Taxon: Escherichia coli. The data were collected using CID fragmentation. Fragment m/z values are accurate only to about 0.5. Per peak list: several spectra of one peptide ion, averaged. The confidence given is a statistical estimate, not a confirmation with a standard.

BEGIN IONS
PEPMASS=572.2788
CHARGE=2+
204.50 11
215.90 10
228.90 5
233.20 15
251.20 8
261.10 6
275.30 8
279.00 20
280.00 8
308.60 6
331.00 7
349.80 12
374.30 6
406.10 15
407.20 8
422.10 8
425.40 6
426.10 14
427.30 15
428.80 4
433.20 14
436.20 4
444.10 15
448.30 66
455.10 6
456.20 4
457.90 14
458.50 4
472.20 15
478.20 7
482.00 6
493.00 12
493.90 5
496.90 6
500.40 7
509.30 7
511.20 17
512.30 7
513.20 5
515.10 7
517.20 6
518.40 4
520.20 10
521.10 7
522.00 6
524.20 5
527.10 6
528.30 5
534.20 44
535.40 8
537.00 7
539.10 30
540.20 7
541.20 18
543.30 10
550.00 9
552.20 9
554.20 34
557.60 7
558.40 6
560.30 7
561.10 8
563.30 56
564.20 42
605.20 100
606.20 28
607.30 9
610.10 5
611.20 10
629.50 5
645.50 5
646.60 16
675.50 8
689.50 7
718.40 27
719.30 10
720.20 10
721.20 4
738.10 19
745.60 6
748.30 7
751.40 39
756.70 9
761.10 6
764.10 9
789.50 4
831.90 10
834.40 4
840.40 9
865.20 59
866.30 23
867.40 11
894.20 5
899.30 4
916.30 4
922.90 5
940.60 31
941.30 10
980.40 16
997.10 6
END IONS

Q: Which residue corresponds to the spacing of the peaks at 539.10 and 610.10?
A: Delta = 71.00; match: alanine (A) (residue mass 71.04).

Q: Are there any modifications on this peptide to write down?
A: No reportable modification.

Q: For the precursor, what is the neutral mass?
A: M = (m/z − 1.00728) × 2 = 1142.543 Da.

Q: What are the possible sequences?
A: {"YDFLAQMAGK": 0.99}

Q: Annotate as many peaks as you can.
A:
- 279.00: b2
- 406.10: y4
- 426.10: b3
- 433.20: y8++
- 511.20: a4
- 517.20: y5-NH3
- 534.20: y5
- 539.10: b4
- 540.20: b4 isotope
- 563.30: precursor-H2O++
- 605.20: y6
- 606.20: y6 isotope
- 610.10: b5
- 718.40: y7
- 719.30: y7 isotope
- 720.20: b6-H2O
- 865.20: y8
- 866.30: y8 isotope
- 980.40: y9

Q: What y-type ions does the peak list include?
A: y4, y5, y6, y7, y8 and y9.

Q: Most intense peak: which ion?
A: The peak at m/z 605.20 is assigned to y6, which represents the last 6 residues (AQMAGK), charge 1+.